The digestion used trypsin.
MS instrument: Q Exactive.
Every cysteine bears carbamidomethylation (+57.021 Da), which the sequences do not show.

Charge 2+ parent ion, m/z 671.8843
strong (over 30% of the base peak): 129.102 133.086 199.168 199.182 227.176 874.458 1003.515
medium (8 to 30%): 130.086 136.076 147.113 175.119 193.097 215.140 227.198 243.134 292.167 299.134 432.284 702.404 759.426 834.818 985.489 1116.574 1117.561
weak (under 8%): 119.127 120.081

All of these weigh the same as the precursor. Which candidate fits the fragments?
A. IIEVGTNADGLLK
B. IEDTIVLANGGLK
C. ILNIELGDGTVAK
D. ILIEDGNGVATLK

Choice D, ILIEDGNGVATLK. Matches (b and y ions) = 3 for A, 2 for B, 3 for C and 8 for D.

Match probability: 0.99
Interpreted peaks: 129.102 = y1-H2O; 130.086 = y1-NH3; 147.113 = y1; 199.182 = a2; 215.140 = internal-TL; 227.176 = b2; 243.134 = internal-IE; 432.284 = y4; 702.404 = y7; 759.426 = y8; 874.458 = y9; 985.489 = y10-H2O; 1003.515 = y10; 1116.574 = y11